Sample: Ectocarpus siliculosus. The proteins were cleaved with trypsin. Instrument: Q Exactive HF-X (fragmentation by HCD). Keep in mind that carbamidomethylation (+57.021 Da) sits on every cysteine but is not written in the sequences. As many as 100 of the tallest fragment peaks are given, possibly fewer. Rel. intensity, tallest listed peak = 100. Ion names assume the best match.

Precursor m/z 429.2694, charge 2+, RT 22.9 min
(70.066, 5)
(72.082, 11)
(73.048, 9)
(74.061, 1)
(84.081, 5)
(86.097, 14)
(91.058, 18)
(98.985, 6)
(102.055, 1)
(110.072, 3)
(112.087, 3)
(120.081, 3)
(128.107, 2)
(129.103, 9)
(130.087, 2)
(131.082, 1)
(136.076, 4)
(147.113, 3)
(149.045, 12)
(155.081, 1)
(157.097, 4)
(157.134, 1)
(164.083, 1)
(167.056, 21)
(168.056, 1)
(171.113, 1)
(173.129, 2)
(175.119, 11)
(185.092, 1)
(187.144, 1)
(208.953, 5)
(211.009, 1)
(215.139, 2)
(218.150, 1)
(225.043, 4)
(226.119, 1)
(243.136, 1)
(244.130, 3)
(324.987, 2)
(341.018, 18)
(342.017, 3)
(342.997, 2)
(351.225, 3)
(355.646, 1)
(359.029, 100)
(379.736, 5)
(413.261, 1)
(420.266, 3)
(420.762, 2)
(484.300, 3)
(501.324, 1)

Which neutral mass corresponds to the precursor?
The neutral mass is 856.524 Da, from (m/z − 1.00728) × 2.

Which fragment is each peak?
72.082 = V immonium, 86.097 = L/I immonium, 112.087 = R-17 immonium, 129.103 = a2, 157.097 = b2, 175.119 = y1, 226.119 = b3-18, 244.130 = b3, 351.225 = y6(2+), 379.736 = y7(2+), 413.261 = y3-17, 420.266 = precursor-18(2+), 484.300 = y4-17, 501.324 = y4

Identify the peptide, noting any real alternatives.
VGSLAVRR
How sure: almost certain
Next best: none

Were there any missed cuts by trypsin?
Total missed: 1 (after R7).

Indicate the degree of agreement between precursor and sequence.
A theoretical m/z of 429.2694 puts the error at 0.0 ppm.

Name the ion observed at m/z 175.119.
The peak at m/z 175.119 is assigned to y1, which represents the last residue (R), charge 1+.

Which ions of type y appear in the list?
y1, y4, y6 and y7.